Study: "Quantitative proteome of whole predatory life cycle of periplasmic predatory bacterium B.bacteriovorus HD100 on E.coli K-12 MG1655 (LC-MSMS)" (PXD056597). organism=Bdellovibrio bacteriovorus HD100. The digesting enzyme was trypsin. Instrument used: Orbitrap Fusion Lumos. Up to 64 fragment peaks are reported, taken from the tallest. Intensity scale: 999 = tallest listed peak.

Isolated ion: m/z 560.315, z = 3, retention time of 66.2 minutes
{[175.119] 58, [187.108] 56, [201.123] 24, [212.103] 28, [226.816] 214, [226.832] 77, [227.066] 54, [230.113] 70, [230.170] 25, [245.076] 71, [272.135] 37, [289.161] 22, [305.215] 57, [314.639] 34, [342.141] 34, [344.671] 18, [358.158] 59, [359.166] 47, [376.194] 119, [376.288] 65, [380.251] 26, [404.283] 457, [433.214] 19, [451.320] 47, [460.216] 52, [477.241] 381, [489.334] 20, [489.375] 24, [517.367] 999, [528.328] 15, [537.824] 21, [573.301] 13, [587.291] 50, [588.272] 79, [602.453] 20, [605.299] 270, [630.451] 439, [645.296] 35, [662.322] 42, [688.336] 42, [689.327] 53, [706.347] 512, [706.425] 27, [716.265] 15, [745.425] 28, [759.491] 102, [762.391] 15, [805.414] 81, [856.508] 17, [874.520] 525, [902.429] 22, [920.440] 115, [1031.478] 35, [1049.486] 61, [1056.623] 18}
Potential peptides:
* (+304.21)-VLIEDVTQTSNR 0.99
Molecular formula: C65[13C]7H124N18[15N]2O25 | Calculated monoisotopic mass: 1677.9222 Da | Bonds covered: 11 of 11 | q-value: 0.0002 | Taxon: Bdellovibrio bacteriovorus | Measured neutral mass: 1677.923 Da
Peak annotations: [(175.119, "y1"), (201.123, "int. VT"), (212.103, "int. TQ-H2O"), (227.066, "int. ED-H2O"), (230.113, "int. TQ"), (245.076, "int. ED"), (272.135, "y2-NH3"), (289.161, "y2"), (305.215, "tag ion"), (344.671, "y6-H2O++"), (358.158, "int. IED"), (359.166, "y3-NH3"), (376.194, "y3"), (376.288, "a1"), (404.283, "b1"), (460.216, "y4-NH3"), (477.241, "y4"), (489.375, "a2"), (517.367, "b2"), (587.291, "y5-H2O"), (588.272, "y5-NH3"), (602.453, "a3"), (605.299, "y5"), (630.451, "b3"), (688.336, "y6-H2O"), (689.327, "y6-NH3"), (706.347, "y6"), (759.491, "b4"), (805.414, "y7"), (856.508, "b5-H2O"), (874.520, "b5"), (902.429, "y8-H2O"), (920.440, "y8"), (1031.478, "y9-H2O"), (1049.486, "y9"), (1056.623, "b7-H2O")]